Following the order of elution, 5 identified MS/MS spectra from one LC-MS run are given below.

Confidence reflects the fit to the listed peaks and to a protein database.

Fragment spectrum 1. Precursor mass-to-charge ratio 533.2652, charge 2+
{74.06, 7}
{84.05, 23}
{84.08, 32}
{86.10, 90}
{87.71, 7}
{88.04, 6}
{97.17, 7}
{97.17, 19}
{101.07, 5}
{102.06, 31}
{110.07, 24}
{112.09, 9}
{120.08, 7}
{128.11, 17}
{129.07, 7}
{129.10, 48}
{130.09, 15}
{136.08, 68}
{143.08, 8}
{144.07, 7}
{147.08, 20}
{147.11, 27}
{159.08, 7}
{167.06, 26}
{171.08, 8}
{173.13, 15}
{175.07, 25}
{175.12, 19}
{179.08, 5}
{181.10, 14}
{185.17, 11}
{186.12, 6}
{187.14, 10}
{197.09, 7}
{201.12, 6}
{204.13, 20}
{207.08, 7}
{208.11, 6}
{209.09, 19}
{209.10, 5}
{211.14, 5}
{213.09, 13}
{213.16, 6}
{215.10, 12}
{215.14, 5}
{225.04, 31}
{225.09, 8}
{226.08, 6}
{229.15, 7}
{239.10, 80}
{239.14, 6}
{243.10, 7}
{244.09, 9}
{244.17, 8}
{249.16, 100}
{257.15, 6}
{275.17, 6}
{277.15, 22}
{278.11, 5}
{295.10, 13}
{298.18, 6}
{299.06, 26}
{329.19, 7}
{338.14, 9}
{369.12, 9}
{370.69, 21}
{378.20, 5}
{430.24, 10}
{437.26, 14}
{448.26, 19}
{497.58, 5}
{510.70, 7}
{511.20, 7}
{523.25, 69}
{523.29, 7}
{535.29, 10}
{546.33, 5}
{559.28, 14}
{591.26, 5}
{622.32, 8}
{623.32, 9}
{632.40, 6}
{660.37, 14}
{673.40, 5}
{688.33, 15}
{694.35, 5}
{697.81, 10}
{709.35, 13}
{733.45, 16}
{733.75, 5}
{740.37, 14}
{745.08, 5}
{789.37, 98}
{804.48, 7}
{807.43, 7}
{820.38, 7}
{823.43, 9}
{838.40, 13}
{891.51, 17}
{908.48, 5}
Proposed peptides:
1) YITEETGPR: 99%
Calculated mass: 1064.5138 Da; Backbone bonds with an ion: 6 of 8; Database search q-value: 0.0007; Order taken from the database: Y1-I2, G7-P8
Peak annotations: y1 = 175.12, y3 = 329.19, y4 = 430.24, y5 = 559.28, y6 = 688.33, y7 = 789.37, b2 = 277.15, b3 = 378.20, a2 = 249.16, imm T = 74.06, imm E-H2O = 84.05, imm L/I = 86.10, imm E = 102.06, imm R-NH3 = 112.09, imm Y = 136.08

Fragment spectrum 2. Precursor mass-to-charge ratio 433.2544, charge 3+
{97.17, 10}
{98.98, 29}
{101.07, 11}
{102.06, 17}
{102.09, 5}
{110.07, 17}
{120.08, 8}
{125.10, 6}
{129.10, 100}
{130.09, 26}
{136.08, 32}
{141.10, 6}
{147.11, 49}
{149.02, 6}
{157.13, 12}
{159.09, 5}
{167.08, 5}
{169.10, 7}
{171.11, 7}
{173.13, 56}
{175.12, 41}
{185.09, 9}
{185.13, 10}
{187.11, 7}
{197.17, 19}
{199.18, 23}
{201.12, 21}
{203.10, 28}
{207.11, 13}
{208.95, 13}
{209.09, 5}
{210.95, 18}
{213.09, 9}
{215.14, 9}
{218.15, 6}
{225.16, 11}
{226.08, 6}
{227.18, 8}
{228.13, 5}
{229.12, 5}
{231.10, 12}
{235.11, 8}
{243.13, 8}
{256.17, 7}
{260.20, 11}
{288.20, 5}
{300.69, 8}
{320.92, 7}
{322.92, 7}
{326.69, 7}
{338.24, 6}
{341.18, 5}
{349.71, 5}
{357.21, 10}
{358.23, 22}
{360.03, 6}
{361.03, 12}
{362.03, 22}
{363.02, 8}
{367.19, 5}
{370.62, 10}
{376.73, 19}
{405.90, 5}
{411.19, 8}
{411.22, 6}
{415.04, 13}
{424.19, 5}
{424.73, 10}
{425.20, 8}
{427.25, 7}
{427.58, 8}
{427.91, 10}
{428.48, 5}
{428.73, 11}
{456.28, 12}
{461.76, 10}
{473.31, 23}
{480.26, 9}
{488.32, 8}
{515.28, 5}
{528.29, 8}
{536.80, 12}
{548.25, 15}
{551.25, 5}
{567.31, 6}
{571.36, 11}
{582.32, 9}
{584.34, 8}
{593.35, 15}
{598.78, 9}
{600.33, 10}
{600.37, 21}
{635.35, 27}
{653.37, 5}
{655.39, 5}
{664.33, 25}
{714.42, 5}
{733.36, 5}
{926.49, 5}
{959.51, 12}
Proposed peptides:
1) KLDVQNPDKLK: 90%
Calculated mass: 1296.7402 Da; Backbone bonds with an ion: 6 of 10; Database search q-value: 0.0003; Order taken from the database: K1-D3, P7-K9
Peak annotations: y1 = 147.11, y2 = 260.20, y5 = 600.37, y5 2+ = 300.69, y6 = 714.42, b3 = 357.21, b4 = 456.28, b5 = 584.34, y1-H2O = 129.10, y1-NH3 = 130.09, b2-NH3 = 225.16, b5-NH3 = 567.31, b6-NH3 2+ = 341.18, p-H2O 3+ = 427.25, p-NH3 3+ = 427.58, imm Q = 101.07, p-NH3 3+ 13C = 427.91

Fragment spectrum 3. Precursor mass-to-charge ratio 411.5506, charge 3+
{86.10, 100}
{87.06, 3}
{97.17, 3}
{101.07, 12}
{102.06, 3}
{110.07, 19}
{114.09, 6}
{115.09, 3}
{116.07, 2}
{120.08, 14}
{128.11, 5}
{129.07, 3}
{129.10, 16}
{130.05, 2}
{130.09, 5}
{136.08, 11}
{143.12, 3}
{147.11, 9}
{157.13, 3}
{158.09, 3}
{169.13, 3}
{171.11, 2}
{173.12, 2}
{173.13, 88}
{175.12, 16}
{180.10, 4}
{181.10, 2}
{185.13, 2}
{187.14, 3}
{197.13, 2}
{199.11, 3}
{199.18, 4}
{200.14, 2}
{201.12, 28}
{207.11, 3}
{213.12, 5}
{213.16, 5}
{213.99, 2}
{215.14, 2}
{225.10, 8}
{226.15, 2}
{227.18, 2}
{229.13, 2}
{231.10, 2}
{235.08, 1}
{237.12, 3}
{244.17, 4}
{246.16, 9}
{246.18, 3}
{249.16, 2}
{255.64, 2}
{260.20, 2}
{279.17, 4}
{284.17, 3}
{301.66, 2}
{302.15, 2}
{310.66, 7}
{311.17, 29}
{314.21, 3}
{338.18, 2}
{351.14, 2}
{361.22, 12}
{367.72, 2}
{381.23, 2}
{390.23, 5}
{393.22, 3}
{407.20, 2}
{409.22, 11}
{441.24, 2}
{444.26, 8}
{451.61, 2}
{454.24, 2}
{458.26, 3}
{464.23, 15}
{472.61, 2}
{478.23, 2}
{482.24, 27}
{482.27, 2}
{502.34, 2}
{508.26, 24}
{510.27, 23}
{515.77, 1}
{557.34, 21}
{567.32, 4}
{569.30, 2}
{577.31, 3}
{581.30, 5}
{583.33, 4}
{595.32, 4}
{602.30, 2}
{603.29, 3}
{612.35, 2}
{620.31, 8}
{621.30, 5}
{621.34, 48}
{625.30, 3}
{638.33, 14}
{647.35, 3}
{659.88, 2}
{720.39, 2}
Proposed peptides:
1) HSISGIQTYAR: 99%
Calculated mass: 1231.6309 Da; Backbone bonds with an ion: 8 of 10; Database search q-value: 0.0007; Order taken from the database: H1-S2, S4-G5
Peak annotations: y1 = 175.12, y2 = 246.16, y3 = 409.22, y4 = 510.27, y4 2+ = 255.64, y5 = 638.33, b2 = 225.10, b3 = 338.18, b5 = 482.24, b6 = 595.32, y1-NH3 = 158.09, y2-NH3 = 229.13, y5-H2O = 620.31, y5-NH3 = 621.30, y5-H2O 2+ = 310.66, b4-H2O = 407.20, b5-H2O = 464.23, b6-H2O = 577.31, a5 = 454.24, a6 = 567.32, imm L/I = 86.10, imm Q = 101.07, imm H = 110.07, imm Y = 136.08

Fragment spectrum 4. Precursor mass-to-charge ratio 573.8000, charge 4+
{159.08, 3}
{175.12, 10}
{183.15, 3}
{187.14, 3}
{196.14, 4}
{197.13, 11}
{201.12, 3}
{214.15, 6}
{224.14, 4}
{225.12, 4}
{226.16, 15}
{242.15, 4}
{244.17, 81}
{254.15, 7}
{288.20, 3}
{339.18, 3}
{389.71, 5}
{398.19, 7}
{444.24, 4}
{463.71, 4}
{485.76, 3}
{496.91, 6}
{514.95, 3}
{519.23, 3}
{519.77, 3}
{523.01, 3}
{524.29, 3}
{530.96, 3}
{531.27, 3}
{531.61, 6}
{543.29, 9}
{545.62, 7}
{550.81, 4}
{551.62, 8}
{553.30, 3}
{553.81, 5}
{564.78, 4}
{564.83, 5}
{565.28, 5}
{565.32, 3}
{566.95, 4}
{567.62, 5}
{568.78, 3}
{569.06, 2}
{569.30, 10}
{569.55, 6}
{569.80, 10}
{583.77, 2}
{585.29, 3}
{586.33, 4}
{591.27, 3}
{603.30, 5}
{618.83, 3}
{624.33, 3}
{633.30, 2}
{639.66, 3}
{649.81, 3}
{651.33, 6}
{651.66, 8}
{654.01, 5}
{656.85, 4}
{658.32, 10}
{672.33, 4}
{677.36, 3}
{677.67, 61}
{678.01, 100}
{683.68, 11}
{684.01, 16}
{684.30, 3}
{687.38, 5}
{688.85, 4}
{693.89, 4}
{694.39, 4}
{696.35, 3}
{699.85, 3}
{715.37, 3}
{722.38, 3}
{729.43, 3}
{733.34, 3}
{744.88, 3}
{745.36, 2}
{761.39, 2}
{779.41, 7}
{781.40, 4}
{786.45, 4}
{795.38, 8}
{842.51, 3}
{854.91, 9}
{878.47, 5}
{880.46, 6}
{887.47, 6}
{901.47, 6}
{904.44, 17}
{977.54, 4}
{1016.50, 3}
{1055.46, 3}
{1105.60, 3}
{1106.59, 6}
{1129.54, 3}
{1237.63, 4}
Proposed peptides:
1) QLVSRPDVVEMHDVTARDPK: 99%
Calculated mass: 2291.1692 Da; Backbone bonds with an ion: 10 of 19; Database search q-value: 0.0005; Protein's organism: Drosophila melanogaster; Order taken from the database: Q1-L2, S4-V9, A16-D18, P19-K20
Peak annotations: y2 = 244.17, y5 = 586.33, y6 = 687.38, y7 = 786.45, y8 = 901.47, y9 2+ = 519.77, y10 2+ = 585.29, y11 2+ = 649.81, y17 3+ = 651.33, b2 = 242.15, b12 2+ = 696.35, b18 3+ = 683.68, y2-H2O = 226.16, b2-H2O = 224.14, b2-NH3 = 225.12, b7-NH3 = 779.41, b7-H2O 2+ = 389.71, b8-NH3 = 878.47, b9-NH3 = 977.54, b10-H2O = 1105.60, b10-NH3 = 1106.59, b10-H2O 2+ = 553.30, b11-NH3 = 1237.63, b11-H2O 2+ = 618.83, b13-NH3 2+ = 745.36, b18-NH3 2+ = 1016.50, a2 = 214.15, p-H2O 4+ = 569.30, p-NH3 4+ = 569.55, p-NH3 4+ 13C = 569.80, y17 3+ 13C = 651.66, b18 3+ 13C = 684.01

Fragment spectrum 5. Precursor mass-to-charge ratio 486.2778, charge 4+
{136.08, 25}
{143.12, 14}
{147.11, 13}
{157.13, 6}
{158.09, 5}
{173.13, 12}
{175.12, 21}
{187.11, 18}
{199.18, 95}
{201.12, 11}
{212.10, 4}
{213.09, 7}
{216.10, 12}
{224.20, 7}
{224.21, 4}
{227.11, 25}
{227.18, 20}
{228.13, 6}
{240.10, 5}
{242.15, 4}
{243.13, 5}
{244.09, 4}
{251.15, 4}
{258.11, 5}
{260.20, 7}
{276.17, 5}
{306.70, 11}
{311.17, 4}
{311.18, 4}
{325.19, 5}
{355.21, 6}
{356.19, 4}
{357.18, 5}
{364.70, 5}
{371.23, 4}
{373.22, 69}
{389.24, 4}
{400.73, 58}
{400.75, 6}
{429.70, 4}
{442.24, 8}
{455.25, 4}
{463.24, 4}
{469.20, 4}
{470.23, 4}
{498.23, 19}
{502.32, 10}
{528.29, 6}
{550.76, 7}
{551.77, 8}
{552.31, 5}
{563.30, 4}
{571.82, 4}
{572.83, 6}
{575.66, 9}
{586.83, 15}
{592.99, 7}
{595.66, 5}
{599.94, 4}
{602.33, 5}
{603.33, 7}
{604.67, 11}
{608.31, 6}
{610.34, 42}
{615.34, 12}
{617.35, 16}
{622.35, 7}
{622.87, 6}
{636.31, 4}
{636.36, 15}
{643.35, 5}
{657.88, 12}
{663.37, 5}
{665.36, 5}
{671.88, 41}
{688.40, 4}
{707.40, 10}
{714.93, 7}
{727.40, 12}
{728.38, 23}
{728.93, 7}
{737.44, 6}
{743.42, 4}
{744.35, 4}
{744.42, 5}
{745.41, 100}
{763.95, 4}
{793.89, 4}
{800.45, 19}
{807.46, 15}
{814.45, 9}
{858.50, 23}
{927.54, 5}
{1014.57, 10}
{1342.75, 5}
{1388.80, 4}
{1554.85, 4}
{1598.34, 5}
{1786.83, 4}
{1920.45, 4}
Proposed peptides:
1) LSQSLKDRPFVALNPTR: 99%
Calculated mass: 1941.0796 Da; Backbone bonds with an ion: 13 of 16; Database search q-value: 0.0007; Protein's organism: Drosophila melanogaster; Order taken from the database: D7-R8, P9-F10, L13-N14
Peak annotations: y1 = 175.12, y2 = 276.17, y3 = 373.22, y3 2+ = 187.11, y9 = 1014.57, y11 2+ = 643.35, y12 2+ = 707.40, y13 2+ = 763.95, y14 2+ = 807.46, y16 3+ = 610.34, b2 = 201.12, b10 2+ = 586.83, b11 2+ = 636.36, b12 = 1342.75, b12 2+ = 671.88, y1-NH3 = 158.09, y3-H2O = 355.21, y3-NH3 = 356.19, y4-NH3 = 470.23, b3-H2O = 311.17, b12-NH3 2+ = 663.37, a2 = 173.13, int(LNP) = 325.19

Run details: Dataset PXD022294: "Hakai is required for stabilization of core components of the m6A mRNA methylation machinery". Organism(s): Drosophila melanogaster. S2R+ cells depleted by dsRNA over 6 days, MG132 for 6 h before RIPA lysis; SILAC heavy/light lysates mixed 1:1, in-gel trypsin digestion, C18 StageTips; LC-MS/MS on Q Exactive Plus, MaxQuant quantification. The sample: strain: S2R+; material: cells; genotype: control knockdown (lacZ dsRNA). Peptides were generated by digestion with trypsin. Recorded with HCD fragmentation (instrument: Q Exactive Plus).